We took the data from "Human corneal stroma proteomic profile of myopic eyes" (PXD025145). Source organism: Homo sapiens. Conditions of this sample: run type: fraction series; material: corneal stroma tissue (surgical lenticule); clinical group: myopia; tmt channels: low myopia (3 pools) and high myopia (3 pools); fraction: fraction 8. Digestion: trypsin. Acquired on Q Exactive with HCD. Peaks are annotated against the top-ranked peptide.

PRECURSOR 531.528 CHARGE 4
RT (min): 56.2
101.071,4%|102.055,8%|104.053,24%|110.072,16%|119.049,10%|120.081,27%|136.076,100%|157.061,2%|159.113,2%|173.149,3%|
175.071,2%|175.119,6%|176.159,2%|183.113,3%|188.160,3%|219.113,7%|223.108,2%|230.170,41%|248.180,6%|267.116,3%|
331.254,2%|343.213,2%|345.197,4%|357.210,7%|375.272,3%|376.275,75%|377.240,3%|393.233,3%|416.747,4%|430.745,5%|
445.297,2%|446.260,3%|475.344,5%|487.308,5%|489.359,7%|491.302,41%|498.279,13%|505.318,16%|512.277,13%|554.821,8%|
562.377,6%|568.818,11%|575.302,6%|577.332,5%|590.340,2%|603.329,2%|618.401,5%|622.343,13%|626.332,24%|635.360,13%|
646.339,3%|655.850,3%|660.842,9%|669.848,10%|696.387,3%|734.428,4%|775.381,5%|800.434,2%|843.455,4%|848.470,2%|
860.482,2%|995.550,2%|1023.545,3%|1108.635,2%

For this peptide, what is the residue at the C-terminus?
Residue: lysine (K).

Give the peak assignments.
m/z 102.06: imm E
m/z 104.05: imm M
m/z 120.08: imm F
m/z 136.08: imm Y
m/z 230.17: cleaved tag
m/z 357.21: b4 2+
m/z 376.28: y1
m/z 430.75: b5 2+
m/z 491.30: y2
m/z 512.28: b6 2+
m/z 568.82: b7 2+
m/z 622.34: y3
m/z 626.33: b8 2+
m/z 660.84: b9-H2O 2+
m/z 669.85: b9 2+
m/z 696.39: b4-NH3
m/z 843.46: b5-NH3
m/z 860.48: b5
m/z 995.55: a6
m/z 1023.55: b6

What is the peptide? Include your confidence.
[TMT6plex]-TRPEFYLN[Deamidated]SYMN[Deamidated]K[TMT6plex]
Conf.: 0.99

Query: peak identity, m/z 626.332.
The peak at m/z 626.332 is the ion b8 2+, which here means the first 8 residues (TRPEFYLN), charge 2+.